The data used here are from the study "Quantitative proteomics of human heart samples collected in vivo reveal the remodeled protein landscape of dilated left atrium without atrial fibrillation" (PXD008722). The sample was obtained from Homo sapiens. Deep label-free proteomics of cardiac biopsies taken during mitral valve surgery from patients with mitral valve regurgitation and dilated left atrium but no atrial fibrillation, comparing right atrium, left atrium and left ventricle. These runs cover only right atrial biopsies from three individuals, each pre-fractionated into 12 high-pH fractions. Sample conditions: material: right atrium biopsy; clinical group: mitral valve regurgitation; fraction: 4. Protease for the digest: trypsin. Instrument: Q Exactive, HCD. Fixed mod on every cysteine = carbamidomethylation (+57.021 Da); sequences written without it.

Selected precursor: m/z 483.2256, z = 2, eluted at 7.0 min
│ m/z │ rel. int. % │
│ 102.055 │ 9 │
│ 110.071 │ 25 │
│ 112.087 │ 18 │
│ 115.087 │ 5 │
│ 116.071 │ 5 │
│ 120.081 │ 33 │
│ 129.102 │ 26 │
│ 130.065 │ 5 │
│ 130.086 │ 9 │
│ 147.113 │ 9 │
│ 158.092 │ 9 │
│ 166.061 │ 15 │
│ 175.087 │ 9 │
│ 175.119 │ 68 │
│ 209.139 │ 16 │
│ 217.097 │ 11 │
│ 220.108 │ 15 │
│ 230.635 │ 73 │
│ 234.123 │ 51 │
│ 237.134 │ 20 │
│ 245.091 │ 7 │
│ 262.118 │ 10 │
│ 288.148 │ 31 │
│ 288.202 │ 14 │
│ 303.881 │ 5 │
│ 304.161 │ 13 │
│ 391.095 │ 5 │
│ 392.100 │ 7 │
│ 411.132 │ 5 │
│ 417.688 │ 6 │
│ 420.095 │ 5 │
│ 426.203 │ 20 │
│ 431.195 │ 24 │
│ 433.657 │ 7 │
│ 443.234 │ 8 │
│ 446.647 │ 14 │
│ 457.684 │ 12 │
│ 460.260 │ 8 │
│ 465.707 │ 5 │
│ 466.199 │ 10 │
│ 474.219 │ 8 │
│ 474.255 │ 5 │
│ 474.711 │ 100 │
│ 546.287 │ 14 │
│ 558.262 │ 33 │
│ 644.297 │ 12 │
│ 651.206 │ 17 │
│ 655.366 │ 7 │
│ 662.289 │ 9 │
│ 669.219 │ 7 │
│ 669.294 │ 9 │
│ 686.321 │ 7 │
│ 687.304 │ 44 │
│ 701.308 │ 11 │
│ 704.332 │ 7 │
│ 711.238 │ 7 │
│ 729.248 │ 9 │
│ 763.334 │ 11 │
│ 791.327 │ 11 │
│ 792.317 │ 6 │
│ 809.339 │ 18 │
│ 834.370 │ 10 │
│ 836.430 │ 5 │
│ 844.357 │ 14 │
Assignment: NFEDRER (near certain, 99%)
Modified residues: none; Molecular formula: C39H60N14O15; Theoretical neutral mass: 964.4363 Da; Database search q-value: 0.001; Protein match: Rho guanine nucleotide exchange factor 2 (ARHGEF2, Q92974); Protein positions: 921-927; Organism: Homo sapiens
Identified fragments: E immonium at 102.055; R-NH3 immonium at 112.087; F immonium at 120.081; y1-NH3 at 158.092; y1 at 175.119; a2 at 234.123; b2-NH3 at 245.091; b2 at 262.118; y4^2+ at 288.148; y2 at 304.161; y6-NH3^2+ at 417.688; y6^2+ at 426.203; y3-NH3 at 443.234; y3 at 460.260; precursor-H2O^2+ at 474.219; precursor-NH3^2+ at 474.711; y4-NH3 at 558.262; b5 at 662.289; y5-H2O at 686.321; y5-NH3 at 687.304; y5 at 704.332; a6 at 763.334; b6 at 791.327; y6-NH3 at 834.370